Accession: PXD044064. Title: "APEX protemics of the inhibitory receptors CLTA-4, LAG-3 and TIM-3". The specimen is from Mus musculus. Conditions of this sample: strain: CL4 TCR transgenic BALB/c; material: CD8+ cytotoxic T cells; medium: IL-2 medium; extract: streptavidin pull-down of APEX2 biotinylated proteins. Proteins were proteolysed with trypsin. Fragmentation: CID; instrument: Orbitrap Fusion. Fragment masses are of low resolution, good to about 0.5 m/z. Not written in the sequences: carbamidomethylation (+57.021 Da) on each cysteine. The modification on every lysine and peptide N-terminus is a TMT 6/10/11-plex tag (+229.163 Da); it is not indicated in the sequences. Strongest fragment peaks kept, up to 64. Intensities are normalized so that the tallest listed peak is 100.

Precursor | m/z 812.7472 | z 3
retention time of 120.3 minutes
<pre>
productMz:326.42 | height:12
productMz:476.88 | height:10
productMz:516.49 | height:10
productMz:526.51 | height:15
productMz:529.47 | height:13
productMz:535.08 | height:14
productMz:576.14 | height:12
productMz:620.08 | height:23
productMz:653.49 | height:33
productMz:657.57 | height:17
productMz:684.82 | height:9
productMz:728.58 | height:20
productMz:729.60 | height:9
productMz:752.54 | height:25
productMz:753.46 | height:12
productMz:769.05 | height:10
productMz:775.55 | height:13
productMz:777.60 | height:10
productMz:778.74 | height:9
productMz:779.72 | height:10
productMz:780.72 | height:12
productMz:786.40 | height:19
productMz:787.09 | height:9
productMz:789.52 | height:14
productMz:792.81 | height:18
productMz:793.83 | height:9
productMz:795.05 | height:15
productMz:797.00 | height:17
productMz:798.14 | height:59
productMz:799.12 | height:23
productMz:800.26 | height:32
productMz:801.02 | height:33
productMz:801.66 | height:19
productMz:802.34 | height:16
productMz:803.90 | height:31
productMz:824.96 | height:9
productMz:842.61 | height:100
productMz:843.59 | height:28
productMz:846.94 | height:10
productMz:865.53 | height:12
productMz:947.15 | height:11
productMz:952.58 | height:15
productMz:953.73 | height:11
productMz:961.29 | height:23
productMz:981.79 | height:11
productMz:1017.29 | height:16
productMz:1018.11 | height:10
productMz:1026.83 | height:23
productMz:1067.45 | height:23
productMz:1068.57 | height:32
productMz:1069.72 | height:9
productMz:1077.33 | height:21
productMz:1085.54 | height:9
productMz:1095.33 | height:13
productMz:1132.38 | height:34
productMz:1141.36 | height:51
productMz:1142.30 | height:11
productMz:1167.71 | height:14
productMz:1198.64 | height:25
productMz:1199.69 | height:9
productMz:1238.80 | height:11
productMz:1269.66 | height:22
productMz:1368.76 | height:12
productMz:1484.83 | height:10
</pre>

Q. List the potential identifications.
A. SLVQANPEVAMDSIVHMTQH, 99%

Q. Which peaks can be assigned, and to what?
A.
y8 2+ 476.88
y4 516.49
b3 529.47
b10 2+ 620.08
y5 653.49
b4 657.57
b5 728.58
b5 isotope 729.60
y6 752.54
y6 isotope 753.46
b13-H2O 2+ 777.60
b13 2+ 786.40
y14 2+ 798.14
b6 842.61
b6 isotope 843.59
y7 865.53
y8 952.58
y8 isotope 953.73
b16 2+ 961.29
b17 2+ 1026.83
y9 1067.45
b8 1068.57
b8 isotope 1069.72
b18 2+ 1077.33
b19-H2O 2+ 1132.38
b19 2+ 1141.36
b9 1167.71
y10 1198.64
y10 isotope 1199.69
b10 1238.80
y11 1269.66
y12 1368.76
b12 1484.83